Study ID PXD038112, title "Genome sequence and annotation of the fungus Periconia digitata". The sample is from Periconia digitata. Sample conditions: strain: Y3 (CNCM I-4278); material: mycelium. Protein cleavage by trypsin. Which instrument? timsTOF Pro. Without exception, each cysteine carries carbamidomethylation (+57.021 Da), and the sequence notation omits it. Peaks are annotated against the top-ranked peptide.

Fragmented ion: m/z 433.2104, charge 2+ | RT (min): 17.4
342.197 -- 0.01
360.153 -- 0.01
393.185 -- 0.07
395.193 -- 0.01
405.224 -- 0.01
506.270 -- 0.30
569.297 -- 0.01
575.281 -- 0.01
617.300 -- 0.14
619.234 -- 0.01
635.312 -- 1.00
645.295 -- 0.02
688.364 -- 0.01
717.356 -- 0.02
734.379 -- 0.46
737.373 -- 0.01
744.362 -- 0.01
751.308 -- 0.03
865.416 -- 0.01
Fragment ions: 393.185 is y3, 506.270 is y4, 635.312 is y5, 734.379 is y6, 360.153 is b3, 617.300 is y5-H2O, 717.356 is y6-NH3, 865.416 is p, 342.197 is VEI internal
Top hit: MVEIMSR
Estimated probability: 99%
Molecular formula: C35H64N10O11S2 | Calculated monoisotopic mass: 864.4197 Da | Mass error: -15.6 ppm | Bond coverage: 4 of 6 | Protein's organism: Periconia digitata | Measured neutral mass: 864.406 Da